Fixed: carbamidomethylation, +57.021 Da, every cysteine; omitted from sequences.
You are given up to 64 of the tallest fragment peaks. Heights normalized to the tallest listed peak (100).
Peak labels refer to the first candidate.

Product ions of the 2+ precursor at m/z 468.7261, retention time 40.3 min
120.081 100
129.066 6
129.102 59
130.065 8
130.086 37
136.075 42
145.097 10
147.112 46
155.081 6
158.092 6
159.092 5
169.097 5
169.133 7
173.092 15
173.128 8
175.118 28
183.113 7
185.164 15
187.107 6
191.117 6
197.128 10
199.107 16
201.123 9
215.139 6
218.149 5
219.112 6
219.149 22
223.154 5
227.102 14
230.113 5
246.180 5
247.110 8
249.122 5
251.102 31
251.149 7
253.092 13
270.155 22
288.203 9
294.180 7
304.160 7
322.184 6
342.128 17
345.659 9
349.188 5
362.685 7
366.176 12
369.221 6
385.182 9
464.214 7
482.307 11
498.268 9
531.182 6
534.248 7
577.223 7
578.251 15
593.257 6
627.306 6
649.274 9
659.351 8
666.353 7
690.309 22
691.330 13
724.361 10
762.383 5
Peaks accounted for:
147.112 y1
218.149 y2
349.188 y3
464.214 y4
593.257 y5
690.309 y6
345.659 y6++
129.102 y1-H2O
130.086 y1-NH3
201.123 y2-NH3
219.149 a2
342.128 internal PED
120.081 imm. F
Peptide candidates:
* VFPEDMAK (confidence 99%)
Modifications: none | Formula: C42H65N9O13S | Monoisotopic mass: 935.4423 Da | Mass error: -4.9 ppm | Intensity explained: 40% | Bonds covered: 6 of 7 | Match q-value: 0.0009 | Protein: Mediator of RNA polymerase II transcription subunit 10 (Med10, Q9CXU0) | Species: Mus musculus | Precursor neutral mass: 935.438 Da | Residues the ladder does not order: V1-F2

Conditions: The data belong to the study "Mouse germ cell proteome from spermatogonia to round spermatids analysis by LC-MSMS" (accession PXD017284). Species of origin: Mus musculus. Sample details: material: male germ cells; fraction: fraction 1. Enzyme: trypsin. Recorded with HCD fragmentation (instrument: Q Exactive HF).